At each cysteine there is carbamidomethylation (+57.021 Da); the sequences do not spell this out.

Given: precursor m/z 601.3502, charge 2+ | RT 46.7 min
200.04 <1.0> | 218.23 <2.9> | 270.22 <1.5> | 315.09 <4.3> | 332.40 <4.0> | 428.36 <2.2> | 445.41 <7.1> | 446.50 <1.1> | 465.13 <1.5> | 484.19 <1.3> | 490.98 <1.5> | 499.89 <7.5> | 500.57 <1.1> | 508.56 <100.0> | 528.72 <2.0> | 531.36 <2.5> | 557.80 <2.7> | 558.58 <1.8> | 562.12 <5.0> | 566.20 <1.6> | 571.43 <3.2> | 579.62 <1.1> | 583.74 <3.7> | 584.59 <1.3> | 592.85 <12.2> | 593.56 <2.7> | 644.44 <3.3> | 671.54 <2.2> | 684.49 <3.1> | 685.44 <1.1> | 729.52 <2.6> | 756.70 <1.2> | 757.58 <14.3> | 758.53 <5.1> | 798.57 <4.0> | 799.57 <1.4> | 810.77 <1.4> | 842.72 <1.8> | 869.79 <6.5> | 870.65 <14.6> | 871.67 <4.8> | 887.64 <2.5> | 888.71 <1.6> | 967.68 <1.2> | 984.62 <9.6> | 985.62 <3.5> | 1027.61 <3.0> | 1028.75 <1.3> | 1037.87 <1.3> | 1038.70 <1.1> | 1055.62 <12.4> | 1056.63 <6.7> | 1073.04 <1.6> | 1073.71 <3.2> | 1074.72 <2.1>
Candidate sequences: {"ADSTRLILNAK": "99%"}
Modifications: none
Formula: C51H92N16O17
Calculated monoisotopic mass: 1200.6826 Da
Precursor error: +2.7 ppm
Matched intensity: 68%
Cleavages seen: 7 of 10
Residues the ladder does not order: A1-D2, S3-R5
Fragment annotation: y2 = 218.23; y3 = 332.40; y4-NH3 = 428.36; y4 = 445.41; y4 M+1 = 446.50; y9++ = 508.56; b5 = 531.36; b6 = 644.44; y6 = 671.54; a7 = 729.52; b7 = 757.58; b7 M+1 = 758.53; b8 = 870.65; b8 M+1 = 871.67; b9 = 984.62; b9 M+1 = 985.62; a10 = 1027.61; b10 = 1055.62; b10 M+1 = 1056.63

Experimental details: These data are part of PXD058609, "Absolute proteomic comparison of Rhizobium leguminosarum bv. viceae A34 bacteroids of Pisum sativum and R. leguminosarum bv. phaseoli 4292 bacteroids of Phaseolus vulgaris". The sample: material: root nodule bacteroids. Digestion enzyme: trypsin. Spectra were acquired by CID fragmentation; the instrument was LTQ Orbitrap. Expect fragment mass errors of up to 0.5 m/z.